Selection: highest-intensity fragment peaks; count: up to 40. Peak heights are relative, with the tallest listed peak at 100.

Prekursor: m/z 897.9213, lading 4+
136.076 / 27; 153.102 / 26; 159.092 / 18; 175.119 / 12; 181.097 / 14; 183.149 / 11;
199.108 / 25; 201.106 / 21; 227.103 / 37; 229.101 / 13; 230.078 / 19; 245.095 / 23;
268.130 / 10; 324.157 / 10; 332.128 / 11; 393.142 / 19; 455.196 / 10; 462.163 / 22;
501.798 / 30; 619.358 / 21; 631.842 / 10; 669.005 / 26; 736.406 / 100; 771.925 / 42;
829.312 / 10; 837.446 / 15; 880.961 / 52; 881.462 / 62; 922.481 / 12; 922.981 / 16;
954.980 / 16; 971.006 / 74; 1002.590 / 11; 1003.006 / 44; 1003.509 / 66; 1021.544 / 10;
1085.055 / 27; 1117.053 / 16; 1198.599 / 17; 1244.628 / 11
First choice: NDYSYWLSTPEPMPM(ox)SMAPISGDNIRPFISR (0.90)
PTMs: oxidation on M15
Formula: C159H238N40O49S3
Calculated mass: 3587.6523 Da
Mass error: +1.0 ppm
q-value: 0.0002
Source protein: Collagen alpha-1(IV) chain (Col4a1, P02463)
Location: 1517-1547
Species: Mus musculus
Annotation: 736.41 (y13++); 971.01 (y18-CH4SO++); 1003.51 (y18++ M+1); 881.46 (y16++ M+1); 880.96 (y16++); 1003.01 (y18++); 771.93 (y14++); 227.10 (int PE); 501.80 (y8++); 136.08 (Y immonium); 1085.06 (y20-CH4SO++); 669.01 (y18+++); 199.11 (int TP); 245.10 (int PM(ox)); 462.16 (b4-H2O); 619.36 (y5); 201.11 (int PM-CO); 230.08 (b2); 393.14 (b3); 159.09 (W immonium); 1117.05 (y20++); 837.45 (y15++); 181.10 (int TP-H2O); 229.10 (int PM); 175.12 (y1); 332.13 (int PM(ox)S); 1002.59 (y8); 829.31 (b6); 324.16 (int PEP); 455.20 (int PEPM)

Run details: The sample derives from Mus musculus. Proteins were subjected to digestion with trypsin. Acquisition details: instrument LTQ Orbitrap Elite, fragmentation HCD.